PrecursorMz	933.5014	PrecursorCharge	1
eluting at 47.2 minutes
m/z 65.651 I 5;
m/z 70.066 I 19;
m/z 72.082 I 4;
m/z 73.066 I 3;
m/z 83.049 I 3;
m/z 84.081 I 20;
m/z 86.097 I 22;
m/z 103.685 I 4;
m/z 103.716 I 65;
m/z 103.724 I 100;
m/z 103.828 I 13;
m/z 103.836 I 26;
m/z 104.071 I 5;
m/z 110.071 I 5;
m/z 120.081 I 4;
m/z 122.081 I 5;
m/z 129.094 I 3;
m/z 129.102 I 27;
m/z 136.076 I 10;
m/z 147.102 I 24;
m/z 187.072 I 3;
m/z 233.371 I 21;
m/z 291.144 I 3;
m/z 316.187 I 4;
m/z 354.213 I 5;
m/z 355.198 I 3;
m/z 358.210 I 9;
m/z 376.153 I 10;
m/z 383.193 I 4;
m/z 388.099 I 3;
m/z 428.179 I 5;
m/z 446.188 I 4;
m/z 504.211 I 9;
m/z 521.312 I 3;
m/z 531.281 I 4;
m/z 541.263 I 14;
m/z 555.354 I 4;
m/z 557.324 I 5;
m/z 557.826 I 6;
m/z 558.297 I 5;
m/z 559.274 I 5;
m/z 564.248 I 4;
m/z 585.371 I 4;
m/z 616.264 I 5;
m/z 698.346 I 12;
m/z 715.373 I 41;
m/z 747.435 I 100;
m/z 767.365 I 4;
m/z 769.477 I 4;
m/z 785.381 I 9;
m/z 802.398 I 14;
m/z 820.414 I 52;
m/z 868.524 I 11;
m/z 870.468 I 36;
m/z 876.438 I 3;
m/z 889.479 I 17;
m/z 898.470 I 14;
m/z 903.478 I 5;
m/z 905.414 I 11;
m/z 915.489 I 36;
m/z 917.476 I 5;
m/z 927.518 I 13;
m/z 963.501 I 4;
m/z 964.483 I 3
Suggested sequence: GESATLRSL (prob. 98%)
Chemical formula: C38H68N12O15 | Mass error: +1.5 ppm | Bonds covered: 5 of 8 | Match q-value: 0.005 | Protein match: Zinc finger HIT domain-containing protein 3 (ZNHIT3, Q15649)
Ion assignments: 86.097 is L/I immonium, 187.072 is b2, 428.179 is b5-18, 446.188 is b5, 531.281 is a6, 541.263 is b6-18, 559.274 is b6, 698.346 is b7-17, 715.373 is b7, 747.435 is y7, 785.381 is b8-17, 802.398 is b8, 915.489 is precursor-18

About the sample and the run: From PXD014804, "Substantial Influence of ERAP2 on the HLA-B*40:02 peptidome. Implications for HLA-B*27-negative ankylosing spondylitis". The sample was prepared from Homo sapiens. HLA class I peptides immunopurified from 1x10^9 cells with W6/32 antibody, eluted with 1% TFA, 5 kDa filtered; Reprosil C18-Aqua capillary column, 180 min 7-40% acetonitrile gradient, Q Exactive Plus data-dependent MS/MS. Recorded for this sample: strain: HMy2.C1R transfected with HLA-B*40:02; material: B lymphoblastoid cells; extract: HLA class I-bound peptides (W6/32 immunoaffinity, acid elution). Measurement was carried out with no protease digestion. The fragmentation method was HCD.